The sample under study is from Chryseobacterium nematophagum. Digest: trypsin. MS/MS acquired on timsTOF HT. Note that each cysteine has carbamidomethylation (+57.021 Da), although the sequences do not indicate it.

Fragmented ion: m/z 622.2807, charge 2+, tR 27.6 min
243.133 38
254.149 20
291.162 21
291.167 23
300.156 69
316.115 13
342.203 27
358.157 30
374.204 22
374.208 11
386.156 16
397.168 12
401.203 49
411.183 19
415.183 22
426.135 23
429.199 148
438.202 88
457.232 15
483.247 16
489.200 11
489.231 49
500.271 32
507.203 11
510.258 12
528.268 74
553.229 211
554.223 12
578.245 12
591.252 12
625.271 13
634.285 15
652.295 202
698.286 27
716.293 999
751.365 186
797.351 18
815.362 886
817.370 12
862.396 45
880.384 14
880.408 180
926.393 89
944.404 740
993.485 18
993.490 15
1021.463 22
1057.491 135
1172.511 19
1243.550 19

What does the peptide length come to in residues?
11 residues long.

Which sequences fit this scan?
ADIEVYDM[Oxidation]SGK (secure, 99%)

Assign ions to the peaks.
716.293 -> y6, 815.362 -> y7, 944.404 -> y8, 553.229 -> y5, 652.295 -> y6-CH4SO, 751.365 -> y7-CH4SO, 880.408 -> y8-CH4SO, 429.199 -> b4, 1057.491 -> y9, 926.393 -> y8-H2O, 438.202 -> y4, 528.268 -> b5, 300.156 -> b3, 489.231 -> y5-CH4SO, 401.203 -> a4, 243.133 -> int IE, 500.271 -> a5, 342.203 -> int IEV, 698.286 -> y6-H2O, 291.167 -> y3, 426.135 -> int YDM[Oxidation], 374.204 -> y4-CH4SO, 1243.550 -> prec, 1172.511 -> y10, 797.351 -> y7-H2O, 457.232 -> int DIEV, 993.490 -> y9-CH4SO, 578.245 -> y10-NH3++, 510.258 -> b5-H2O

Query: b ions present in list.
b3, b4 and b5.